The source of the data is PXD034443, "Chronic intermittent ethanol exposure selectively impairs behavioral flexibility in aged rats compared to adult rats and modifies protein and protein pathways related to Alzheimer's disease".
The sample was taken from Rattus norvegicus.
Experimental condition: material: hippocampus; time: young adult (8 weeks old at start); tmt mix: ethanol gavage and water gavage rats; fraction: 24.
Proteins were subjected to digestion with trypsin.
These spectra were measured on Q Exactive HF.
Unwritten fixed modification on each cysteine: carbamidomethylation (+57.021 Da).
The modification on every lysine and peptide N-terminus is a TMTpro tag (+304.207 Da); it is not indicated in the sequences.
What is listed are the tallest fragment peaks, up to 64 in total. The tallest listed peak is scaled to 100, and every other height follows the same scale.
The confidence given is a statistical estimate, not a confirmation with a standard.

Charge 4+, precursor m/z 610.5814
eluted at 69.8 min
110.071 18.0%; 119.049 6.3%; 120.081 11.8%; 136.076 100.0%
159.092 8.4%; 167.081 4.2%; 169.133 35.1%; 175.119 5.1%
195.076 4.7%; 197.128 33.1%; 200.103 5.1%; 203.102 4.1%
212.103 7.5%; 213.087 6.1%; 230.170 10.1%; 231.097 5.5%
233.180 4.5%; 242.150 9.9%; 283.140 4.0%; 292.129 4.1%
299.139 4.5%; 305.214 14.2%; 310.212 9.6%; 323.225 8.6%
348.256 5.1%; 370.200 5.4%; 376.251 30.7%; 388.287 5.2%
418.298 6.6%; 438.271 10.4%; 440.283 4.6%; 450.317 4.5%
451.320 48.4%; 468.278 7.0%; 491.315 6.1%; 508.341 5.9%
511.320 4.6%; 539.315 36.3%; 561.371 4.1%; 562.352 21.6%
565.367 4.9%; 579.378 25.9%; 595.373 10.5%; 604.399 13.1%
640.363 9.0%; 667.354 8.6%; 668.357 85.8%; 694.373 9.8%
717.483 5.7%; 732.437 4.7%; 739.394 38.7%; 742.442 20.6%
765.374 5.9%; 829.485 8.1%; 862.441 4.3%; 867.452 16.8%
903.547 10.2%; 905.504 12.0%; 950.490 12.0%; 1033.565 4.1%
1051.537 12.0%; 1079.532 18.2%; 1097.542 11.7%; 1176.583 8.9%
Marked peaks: imm(Y) (136.076) | internal PV-CO (169.133) | internal PV (197.128) | internal AQ (200.103) | internal TE-CO (203.102) | internal TE-H2O (213.087) | internal TE (231.097) | internal LQ (242.150) | internal QY (292.129) | tag ion (305.214) | internal PVL (310.212) | a1 (348.256) | b1 (376.251) | internal PVLQ (438.271) | y1 (451.320) | a2 (511.320) | b2 (539.315) | y2-H2O (561.371) | y2-NH3 (562.352) | y2 (579.378) | a3 (640.363) | b3 (668.357) | b4 (739.394) | y3 (742.442) | b5 (867.452) | y4 (905.504) | b6-H2O (950.490) | y5 (1033.565) | b7-H2O (1079.532) | b7 (1097.542) | b8-H2O (1176.583)
Top hit: AYEAQTEPVLQYYQK
Conf.: 99%
PTMs: only the fixed ones
Elemental formula: C100[13C]14H173N21[15N]4O33
Theoretical neutral mass: 2438.2979 Da
Precursor error: -0.6 ppm
Matched intensity: 73%
Cleavages seen: 11 of 14
From protein: GTP:AMP phosphotransferase AK3, mitochondrial (Ak3, P29411)
Protein's organism: Rattus norvegicus
Measured neutral mass: 2438.296 Da
Order taken from the database: T6-E7, P8-L10